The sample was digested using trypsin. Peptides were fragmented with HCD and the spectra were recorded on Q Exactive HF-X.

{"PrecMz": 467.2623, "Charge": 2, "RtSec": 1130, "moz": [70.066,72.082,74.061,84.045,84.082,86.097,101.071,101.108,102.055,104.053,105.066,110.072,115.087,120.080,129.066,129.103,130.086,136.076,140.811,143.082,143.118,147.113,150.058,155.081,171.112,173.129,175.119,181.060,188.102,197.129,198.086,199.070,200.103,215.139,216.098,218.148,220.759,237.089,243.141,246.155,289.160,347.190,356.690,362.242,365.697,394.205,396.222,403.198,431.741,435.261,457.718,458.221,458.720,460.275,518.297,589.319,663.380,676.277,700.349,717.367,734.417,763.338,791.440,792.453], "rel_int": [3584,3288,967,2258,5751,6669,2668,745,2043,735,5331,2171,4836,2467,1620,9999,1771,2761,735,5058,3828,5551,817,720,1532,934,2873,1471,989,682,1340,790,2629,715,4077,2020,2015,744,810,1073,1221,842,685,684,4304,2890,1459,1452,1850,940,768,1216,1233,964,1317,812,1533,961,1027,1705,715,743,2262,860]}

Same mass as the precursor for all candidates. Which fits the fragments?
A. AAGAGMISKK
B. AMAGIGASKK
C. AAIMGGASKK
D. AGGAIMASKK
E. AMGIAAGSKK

Option A: AAGAGMISKK.

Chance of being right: 0.99
What each peak is: 147.11 y_1, 362.24 y_3, 663.38 y_6, 734.42 y_7, 791.44 y_8, 396.22 y_8²⁺, 431.74 y_9²⁺, 143.08 b_2, 200.10 b_3, 394.21 b_9²⁺, 129.10 y_1-H2O, 130.09 y_1-NH3, 115.09 a_2, 84.08 imm(K-NH3), 86.10 imm(L/I), 101.11 imm(K), 104.05 imm(M)